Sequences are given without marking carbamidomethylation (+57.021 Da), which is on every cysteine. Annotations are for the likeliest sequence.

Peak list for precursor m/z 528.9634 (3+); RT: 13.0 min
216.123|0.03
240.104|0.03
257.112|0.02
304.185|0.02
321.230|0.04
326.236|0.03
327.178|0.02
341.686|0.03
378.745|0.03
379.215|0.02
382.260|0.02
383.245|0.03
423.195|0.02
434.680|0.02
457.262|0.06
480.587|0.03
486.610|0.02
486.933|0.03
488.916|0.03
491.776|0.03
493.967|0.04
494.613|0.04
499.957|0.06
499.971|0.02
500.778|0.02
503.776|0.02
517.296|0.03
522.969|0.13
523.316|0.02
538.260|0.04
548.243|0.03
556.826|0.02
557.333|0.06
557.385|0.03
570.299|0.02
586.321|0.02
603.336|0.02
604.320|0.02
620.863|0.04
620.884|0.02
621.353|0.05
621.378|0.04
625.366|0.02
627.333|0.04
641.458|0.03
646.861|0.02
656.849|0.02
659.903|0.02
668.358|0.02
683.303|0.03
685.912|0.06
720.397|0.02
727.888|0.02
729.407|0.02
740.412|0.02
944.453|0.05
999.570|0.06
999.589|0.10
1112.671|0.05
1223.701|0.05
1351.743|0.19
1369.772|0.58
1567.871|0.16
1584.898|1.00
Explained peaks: 641.458 is y5; 321.230 is y5 2+; 378.745 is y6 2+; 999.570 is y8; 1112.671 is y9; 556.826 is y9 2+; 620.863 is y10 2+; 1369.772 is y11; 499.957 is y12 3+; 586.321 is b5; 944.453 is b8; 382.260 is y3-H2O; 383.245 is y3-NH3; 491.776 is y8-NH3 2+; 1223.701 is y10-NH3; 1351.743 is y11-H2O; 341.686 is b6-H2O 2+; 522.969 is prec-H2O 3+; 1584.898 is prec
Candidates:
- SKEQINEDIKRPK, high
Precursor error: +3.3 ppm; Explained intensity: 62%; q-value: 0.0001; Measured neutral mass: 1583.868 Da; Stretches of unproven order: N6-E7, I9-K13

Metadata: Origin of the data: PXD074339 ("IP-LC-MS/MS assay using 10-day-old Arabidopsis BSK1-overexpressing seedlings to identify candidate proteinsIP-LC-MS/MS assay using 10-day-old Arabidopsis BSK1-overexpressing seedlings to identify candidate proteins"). Sample source (organism): Arabidopsis thaliana. Experimental condition: material: seedlings; time: 10 days; extract: anti-GFP immunoprecipitation. Protease used: trypsin. Acquisition: CID on timsTOF Pro.